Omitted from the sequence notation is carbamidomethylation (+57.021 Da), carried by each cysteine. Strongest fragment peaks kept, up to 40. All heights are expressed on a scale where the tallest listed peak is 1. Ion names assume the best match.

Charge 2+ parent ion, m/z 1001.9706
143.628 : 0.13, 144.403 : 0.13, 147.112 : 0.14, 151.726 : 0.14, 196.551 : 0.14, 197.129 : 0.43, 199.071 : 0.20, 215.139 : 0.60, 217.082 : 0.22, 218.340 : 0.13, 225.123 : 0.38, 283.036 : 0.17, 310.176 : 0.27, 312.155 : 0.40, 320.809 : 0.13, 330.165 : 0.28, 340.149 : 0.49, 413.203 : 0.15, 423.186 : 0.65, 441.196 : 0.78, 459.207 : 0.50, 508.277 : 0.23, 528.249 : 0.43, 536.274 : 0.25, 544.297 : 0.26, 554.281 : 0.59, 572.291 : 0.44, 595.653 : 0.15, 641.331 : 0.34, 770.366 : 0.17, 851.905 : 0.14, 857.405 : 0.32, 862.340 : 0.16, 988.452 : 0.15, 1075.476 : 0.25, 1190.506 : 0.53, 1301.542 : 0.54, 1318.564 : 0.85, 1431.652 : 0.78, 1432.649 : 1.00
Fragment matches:
147.11  y1
310.18  y2
528.25  y4
641.33  y5
770.37  y6
857.41  y7
988.45  y8
1075.48  y9
1190.51  y10
1318.56  y11
1431.65  y12
459.21  b4
572.29  b5
1301.54  y11-NH3
225.12  b2-H2O
340.15  b3-H2O
441.20  b4-H2O
554.28  b5-H2O
215.14  a2
330.17  a3
544.30  a5
199.07  DT-H2O internal
217.08  DT internal
1432.65  y12 iso1
Putative peptide: ELDTLIQDSMSELSMYK, 0.99
Error: -0.4 ppm
Share of listed intensity explained: 75%
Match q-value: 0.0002

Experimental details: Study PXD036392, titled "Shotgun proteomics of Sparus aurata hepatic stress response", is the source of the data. Origin (species): Sparus aurata. Protein cleavage by trypsin. Tandem mass spectra were obtained on Q Exactive.